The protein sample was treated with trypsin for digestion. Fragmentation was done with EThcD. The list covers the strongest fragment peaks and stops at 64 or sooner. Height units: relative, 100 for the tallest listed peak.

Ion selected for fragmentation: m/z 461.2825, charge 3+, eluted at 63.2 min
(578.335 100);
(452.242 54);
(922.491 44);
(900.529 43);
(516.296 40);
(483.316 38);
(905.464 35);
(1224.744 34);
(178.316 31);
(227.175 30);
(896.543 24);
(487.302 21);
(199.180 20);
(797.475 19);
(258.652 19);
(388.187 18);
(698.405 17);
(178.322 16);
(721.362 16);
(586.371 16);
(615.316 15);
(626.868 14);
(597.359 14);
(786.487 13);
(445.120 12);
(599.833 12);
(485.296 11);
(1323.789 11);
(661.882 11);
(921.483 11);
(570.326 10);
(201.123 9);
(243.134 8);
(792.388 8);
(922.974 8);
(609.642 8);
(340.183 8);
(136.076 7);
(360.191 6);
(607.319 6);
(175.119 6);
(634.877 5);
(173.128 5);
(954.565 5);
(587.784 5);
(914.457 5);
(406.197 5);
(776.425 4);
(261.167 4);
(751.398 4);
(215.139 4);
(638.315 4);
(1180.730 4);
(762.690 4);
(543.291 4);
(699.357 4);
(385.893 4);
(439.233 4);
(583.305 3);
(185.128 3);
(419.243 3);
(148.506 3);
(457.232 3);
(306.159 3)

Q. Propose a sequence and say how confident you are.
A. LIWGVVTNKPVR - almost certain

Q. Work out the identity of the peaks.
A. 578.34 is y10++, 900.53 is c8, 483.32 is z4, 1224.74 is c11, 227.18 is b2, 896.54 is z8, 487.30 is c4, 199.18 is a2, 797.48 is z7, 698.41 is z6, 586.37 is c5, 626.87 is z11++, 597.36 is z5, 786.49 is c7, 485.30 is y9++, 570.33 is z10++, 201.12 is internal-VT, 175.12 is y1, 634.88 is y11++, 173.13 is internal-VT-CO, 385.89 is y10+++